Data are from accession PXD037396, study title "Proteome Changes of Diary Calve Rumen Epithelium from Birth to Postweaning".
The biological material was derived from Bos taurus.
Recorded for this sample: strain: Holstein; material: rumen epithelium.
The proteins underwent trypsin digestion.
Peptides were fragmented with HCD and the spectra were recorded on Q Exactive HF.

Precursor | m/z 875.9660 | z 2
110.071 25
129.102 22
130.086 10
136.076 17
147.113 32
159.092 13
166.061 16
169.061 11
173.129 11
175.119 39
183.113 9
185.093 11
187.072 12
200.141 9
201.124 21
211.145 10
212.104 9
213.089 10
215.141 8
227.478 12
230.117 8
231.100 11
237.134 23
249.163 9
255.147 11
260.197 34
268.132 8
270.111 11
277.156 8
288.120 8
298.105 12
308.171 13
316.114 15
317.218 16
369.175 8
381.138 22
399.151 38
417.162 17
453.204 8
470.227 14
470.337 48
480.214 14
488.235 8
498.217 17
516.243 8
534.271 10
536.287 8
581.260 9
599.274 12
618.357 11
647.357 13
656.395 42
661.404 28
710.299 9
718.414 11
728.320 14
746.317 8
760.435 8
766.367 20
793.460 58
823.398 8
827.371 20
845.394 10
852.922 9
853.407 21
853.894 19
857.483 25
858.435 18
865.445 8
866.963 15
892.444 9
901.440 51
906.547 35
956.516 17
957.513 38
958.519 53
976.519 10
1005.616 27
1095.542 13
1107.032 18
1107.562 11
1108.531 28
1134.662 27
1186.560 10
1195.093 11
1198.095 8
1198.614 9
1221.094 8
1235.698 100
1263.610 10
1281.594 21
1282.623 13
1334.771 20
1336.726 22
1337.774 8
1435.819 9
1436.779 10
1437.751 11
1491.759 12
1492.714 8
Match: EGETVTEVIHGEPIIK 0.99
PTMs: none; Elemental formula: C77H127N19O27; Calculated monoisotopic mass: 1749.9149 Da; Explained intensity: 50%; Cleavages seen: 12 of 15; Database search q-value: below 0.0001; Observed mass: 1749.917 Da; Order not shown by the fragments: E1-G2, G11-E12, P13-I14
Peaks accounted for:
imm(H)	110.071
y1-H2O	129.102
y1-NH3	130.086
y1	147.113
b2-H2O	169.061
int TV-CO	173.129
int TV-H2O	183.113
b2	187.072
int TV	201.124
int PI	211.145
int ET-H2O	213.089
int ET	231.100
y2	260.197
a3	288.120
b3-H2O	298.105
int IHG	308.171
b3	316.114
b4-H2O	399.151
b4	417.162
y4	470.337
b5-H2O	498.217
b6-H2O	599.274
y11²⁺	618.357
y6	656.395
y13²⁺	718.414
b7-H2O	728.320
b7	746.317
y7	793.460
b8-H2O	827.371
b8	845.394
precursor-H2O²⁺	866.963
y8	906.547
y9	1005.616
b10	1095.542
y10	1134.662
y11	1235.698
b12-H2O	1263.610
b12	1281.594
y12	1334.771
y13	1435.819
b14	1491.759